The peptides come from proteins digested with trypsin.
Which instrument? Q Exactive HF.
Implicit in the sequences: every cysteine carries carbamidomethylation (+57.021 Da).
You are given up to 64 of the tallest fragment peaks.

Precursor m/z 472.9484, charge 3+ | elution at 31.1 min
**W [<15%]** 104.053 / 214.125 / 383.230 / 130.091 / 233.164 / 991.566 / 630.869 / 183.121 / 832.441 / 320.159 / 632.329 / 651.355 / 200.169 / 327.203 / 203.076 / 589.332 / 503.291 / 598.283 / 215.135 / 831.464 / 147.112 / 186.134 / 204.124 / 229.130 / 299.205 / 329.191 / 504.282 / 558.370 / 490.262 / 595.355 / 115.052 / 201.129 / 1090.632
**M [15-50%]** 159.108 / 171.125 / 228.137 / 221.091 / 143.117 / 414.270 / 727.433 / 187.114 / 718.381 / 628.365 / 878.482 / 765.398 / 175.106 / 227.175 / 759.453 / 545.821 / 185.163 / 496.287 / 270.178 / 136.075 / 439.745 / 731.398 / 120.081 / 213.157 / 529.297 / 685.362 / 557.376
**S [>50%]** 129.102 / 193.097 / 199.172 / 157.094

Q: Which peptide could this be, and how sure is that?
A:
  GVAVVIINSNFKR, 0.99

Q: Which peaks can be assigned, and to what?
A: 651.355: y5; 765.398: y6; 878.482: y7; 439.745: y7²⁺; 991.566: y8; 496.287: y8²⁺; 1090.632: y9; 545.821: y9²⁺; 595.355: y10²⁺; 630.869: y11²⁺; 157.094: b2; 228.137: b3; 327.203: b4; 129.102: a2; 299.205: a4; 120.081: Imm-F